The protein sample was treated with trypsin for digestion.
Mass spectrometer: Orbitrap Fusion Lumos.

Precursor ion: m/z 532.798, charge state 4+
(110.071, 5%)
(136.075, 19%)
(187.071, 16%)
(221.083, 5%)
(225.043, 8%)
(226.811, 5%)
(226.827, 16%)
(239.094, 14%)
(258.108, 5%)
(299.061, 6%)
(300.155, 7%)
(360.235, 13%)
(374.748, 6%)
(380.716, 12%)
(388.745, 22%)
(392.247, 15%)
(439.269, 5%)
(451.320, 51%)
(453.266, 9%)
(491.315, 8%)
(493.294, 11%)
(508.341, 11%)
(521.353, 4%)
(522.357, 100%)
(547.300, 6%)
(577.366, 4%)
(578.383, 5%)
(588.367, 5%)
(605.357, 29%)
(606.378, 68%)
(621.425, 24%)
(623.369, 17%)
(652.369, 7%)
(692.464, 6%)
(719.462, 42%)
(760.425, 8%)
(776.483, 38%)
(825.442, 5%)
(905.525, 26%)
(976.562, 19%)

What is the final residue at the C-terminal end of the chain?
Lysine, written K.

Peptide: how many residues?
A total of 14 residues.

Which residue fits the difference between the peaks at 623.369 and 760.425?
gap=137.056; residue=histidine (H); residue mass=137.059

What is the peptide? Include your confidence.
(tmtpro)-SVNYGPLGYIHN(deam)GK(tmtpro) (confidence 0.99)

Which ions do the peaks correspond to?
mz,ion
451.320,y1
605.357,b3
136.075,imm Y
623.369,y3
392.247,b1
380.716,y4²⁺
508.341,y2
760.425,y4
491.315,b2
652.369,y9²⁺
547.300,y7²⁺
110.071,imm H
825.442,b5
577.366,a3